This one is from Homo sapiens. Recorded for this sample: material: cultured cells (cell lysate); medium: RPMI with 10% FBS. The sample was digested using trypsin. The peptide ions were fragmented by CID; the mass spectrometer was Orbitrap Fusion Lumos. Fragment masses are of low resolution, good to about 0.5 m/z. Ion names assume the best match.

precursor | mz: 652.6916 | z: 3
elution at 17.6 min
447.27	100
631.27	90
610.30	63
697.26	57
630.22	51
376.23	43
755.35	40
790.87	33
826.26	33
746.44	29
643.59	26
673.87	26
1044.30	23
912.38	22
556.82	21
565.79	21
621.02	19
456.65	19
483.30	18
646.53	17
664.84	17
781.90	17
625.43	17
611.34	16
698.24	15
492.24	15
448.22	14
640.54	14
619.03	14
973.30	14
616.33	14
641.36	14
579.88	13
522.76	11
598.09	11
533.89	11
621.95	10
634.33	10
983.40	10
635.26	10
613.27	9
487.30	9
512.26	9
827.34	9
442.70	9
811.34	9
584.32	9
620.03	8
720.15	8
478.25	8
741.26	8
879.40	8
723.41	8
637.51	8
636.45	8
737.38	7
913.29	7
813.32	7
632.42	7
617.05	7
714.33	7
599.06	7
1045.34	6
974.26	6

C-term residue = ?
It is lysine (K).

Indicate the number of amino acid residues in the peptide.
14 residues in total.

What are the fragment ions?
376.23  y1
447.27  y2
448.22  y2 iso1
456.65  b7²⁺
487.30  y6²⁺
492.24  b8²⁺
522.76  y7²⁺
565.79  b9²⁺
610.30  y3
611.34  y3 iso1
613.27  b4
630.22  b10²⁺
664.84  b11-H2O²⁺
673.87  b11²⁺
697.26  y4
698.24  y4 iso1
714.33  a5
746.44  b12-H2O²⁺
755.35  b12²⁺
781.90  b13-H2O²⁺
790.87  b13²⁺
813.32  b6
826.26  y5
827.34  y5 iso1
879.40  y12²⁺
912.38  b7
913.29  b7 iso1
973.30  y6
974.26  y6 iso1
983.40  b8
1044.30  y7
1045.34  y7 iso1

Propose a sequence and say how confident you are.
TPGK[+229.1629]EAVAM[+15.9949]ESYAK[+229.1629] - 0.99

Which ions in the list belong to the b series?
b4, b6, b7, b8, b9, b10, b11, b12 and b13.

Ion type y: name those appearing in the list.
y1, y2, y3, y4, y5, y6, y7 and y12.

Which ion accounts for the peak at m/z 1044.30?
At m/z 1044.30 the ion is y7, which denotes the last 7 residues (AMESYAK), charge 1+.